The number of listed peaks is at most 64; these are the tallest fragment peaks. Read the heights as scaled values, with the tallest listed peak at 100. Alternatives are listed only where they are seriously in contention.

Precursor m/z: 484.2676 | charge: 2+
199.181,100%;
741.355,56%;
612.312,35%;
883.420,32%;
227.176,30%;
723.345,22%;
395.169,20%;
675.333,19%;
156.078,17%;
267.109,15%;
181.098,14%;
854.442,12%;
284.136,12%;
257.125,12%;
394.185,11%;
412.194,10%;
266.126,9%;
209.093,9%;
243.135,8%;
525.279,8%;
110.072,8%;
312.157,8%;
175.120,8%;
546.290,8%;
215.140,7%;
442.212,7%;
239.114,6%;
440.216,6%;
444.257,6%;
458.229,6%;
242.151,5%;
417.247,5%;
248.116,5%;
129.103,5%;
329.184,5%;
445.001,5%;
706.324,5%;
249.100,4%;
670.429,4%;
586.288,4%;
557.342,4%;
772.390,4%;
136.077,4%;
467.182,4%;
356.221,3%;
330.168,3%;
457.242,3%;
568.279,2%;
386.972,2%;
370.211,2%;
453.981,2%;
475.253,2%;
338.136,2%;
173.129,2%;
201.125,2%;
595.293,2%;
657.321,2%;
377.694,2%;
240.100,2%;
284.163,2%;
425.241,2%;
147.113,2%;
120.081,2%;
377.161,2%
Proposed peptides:
1. LLESIQQH, 99%
Modifications: none
Elemental formula: C42H70N12O14
Mass error: +7.4 ppm
Neutral mass: 966.521 Da
Order not shown by the fragments: none
Ions assigned:
110.072: imm. H
156.078: y1
173.129: SI-28 internal
199.181: a2
201.125: SI internal
215.140: LE-28 internal
227.176: b2
242.151: IQ internal
243.135: LE internal
257.125: QQ internal
266.126: y2-18
267.109: y2-17
284.136: y2
312.157: LES-18 internal
329.184: SIQ internal
330.168: LES internal
356.221: b3
370.211: IQQ internal
394.185: y3-18
395.169: y3-17
412.194: y3
425.241: b4-18
457.242: SIQQ internal
458.229: ESIQ internal
525.279: y4
612.312: y5
723.345: y6-18
741.355: y6
854.442: y7

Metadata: The sample analysed here came from Homo sapiens. Fragmentation | HCD.